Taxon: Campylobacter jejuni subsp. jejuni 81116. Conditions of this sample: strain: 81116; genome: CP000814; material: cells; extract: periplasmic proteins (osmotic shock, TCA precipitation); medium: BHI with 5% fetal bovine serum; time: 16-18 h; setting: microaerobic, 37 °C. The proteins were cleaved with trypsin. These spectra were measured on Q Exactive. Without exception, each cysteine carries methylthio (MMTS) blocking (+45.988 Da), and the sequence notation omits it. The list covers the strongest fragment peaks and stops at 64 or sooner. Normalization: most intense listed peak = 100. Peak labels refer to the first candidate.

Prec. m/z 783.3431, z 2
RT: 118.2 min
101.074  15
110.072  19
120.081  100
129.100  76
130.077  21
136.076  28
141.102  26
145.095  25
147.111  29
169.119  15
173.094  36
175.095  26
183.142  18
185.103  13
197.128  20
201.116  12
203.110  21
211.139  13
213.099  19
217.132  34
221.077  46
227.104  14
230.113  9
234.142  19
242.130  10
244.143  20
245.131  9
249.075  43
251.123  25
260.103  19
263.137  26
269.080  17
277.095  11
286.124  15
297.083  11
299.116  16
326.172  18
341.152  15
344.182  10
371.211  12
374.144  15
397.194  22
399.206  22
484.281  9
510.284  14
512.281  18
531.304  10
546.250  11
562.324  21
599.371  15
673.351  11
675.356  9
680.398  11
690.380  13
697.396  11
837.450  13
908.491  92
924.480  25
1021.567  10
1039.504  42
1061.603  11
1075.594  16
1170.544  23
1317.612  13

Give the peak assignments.
147.111 = y1 +K, 562.324 = y6, 690.380 = y7 +Q, 837.450 = y8 +F, 924.480 = y9 +S, 1039.504 = y10 +D, 1170.544 = y11 +M, 1317.612 = y12 +F, 249.075 = b2 +VC, 673.351 = y7-NH3, 221.077 = a2, 120.081 = imm. F

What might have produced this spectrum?
VCFMDSFQGSSLAK, high

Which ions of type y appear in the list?
y1, y6, y7, y8, y9, y10, y11 and y12.